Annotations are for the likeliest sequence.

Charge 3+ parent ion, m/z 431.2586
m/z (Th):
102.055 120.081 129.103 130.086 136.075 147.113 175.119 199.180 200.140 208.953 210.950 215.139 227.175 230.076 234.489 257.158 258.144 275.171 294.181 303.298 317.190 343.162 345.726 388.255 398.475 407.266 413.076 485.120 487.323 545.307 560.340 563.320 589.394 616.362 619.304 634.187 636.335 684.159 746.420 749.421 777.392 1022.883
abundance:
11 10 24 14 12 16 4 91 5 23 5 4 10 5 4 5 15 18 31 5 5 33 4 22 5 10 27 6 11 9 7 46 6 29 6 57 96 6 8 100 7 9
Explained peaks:
147.11 → y1 +K
275.17 → y2 +Q
388.26 → y3 +I
487.32 → y4 +V
616.36 → y5 +E
200.14 → b2 +KA
563.32 → b5 +YSL
129.10 → y1-H2O
130.09 → y1-NH3
258.14 → y2-NH3
545.31 → b5-H2O
102.06 → imm(E)
136.08 → imm(Y)
Best match: KAYSLLEVIQK
Reliability: 99%
Molecular formula: C60H102N14O17; Share of listed intensity explained: 28%; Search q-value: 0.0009; Organism: Drosophila melanogaster; Residues whose order the peaks leave open: K1-A2, Y3-L5

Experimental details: The specimen is from Drosophila melanogaster. Conditions of this sample: strain: w1118; material: sperm from seminal vesicles; time: 7 days old; medium: cornmeal medium. The protease here was trypsin. Analysis was carried out on Q Exactive.